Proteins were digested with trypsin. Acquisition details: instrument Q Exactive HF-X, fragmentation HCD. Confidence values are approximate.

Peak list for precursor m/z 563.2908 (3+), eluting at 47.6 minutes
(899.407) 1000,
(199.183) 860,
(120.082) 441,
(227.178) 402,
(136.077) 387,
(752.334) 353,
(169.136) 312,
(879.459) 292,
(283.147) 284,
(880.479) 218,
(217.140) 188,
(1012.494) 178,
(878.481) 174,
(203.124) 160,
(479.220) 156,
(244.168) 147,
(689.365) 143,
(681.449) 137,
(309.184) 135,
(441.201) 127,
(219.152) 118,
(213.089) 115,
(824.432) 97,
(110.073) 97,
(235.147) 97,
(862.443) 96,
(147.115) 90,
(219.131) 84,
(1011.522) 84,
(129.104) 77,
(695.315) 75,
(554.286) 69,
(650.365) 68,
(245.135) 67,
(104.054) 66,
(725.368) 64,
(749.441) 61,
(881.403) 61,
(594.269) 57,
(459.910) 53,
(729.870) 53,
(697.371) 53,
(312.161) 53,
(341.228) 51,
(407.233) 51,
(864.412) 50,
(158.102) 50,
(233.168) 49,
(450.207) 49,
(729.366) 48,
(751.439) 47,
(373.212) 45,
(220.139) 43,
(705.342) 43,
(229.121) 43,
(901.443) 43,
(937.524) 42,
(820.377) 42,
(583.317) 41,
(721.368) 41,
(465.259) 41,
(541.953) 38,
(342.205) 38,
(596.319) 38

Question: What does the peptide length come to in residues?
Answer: Number of residues: 14.

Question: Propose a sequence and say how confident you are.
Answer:
  YFPDVEIVETHNPK	0.99

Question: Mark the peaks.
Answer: 110.073 = Imm-H; 120.082 = Imm-F; 129.104 = y1-18; 136.077 = Imm-Y; 147.115 = y1; 244.168 = y2; 283.147 = a2; 312.161 = internal PDV; 342.205 = internal VEI; 441.201 = internal PDVE; 459.910 = y12^3+; 554.286 = internal PDVEI; 583.317 = y10^2+; 596.319 = y5; 689.365 = y12^2+; 725.368 = y6; 824.432 = y7; 864.412 = b7; 937.524 = y8